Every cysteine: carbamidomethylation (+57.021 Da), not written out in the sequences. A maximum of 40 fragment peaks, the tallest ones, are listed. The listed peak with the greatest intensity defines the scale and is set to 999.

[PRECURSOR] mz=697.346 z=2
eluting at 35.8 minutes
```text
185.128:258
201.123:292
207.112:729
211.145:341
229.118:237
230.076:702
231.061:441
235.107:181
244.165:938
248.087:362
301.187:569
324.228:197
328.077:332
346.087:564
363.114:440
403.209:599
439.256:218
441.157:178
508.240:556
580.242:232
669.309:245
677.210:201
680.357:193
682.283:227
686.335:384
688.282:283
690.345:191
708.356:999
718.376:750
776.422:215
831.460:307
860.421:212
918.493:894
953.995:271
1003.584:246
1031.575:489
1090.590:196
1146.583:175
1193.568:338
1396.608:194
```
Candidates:
1) TVKTDYPLIDND [99%]
Theoretical neutral mass: 1392.6773 Da; Bonds covered: 6 of 11; Protein match: NADH-ubiquinone oxidoreductase-like protein (CTHT_0011100, G0S0S8); Protein positions: 15-26; Protein's organism: Chaetomium thermophilum; Peptide ends: one end was not made by the enzyme; Stretches of unproven order: T1-V2, K3-Y6, N11-D12
Interpreted peaks: b(2)+ 201.123; int. PL 211.145; int. ID 229.118; y(2)-H2O+ 230.076; y(2)-NH3+ 231.061; y(2)+ 248.087; int. PLI 324.228; y(3)-NH3+ 346.087; y(3)+ 363.114; b(7)++ 403.209; int. PLID 439.256; int. KTDY 508.240; y(6)-NH3+ 669.309; a(6)+ 680.357; y(6)+ 686.335; b(6)-H2O+ 690.345; b(6)+ 708.356; b(8)+ 918.493; a(9)+ 1003.584; b(9)+ 1031.575; y(10)+ 1193.568

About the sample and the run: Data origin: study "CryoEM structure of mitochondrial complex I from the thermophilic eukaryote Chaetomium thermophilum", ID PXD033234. The sample material stems from Thermochaetoides thermophila. Conditions of this sample: material: purified mitochondrial complex I. Digestion enzyme: trypsin. The mass spectrometer used was Orbitrap Fusion Lumos, with HCD as the fragmentation method.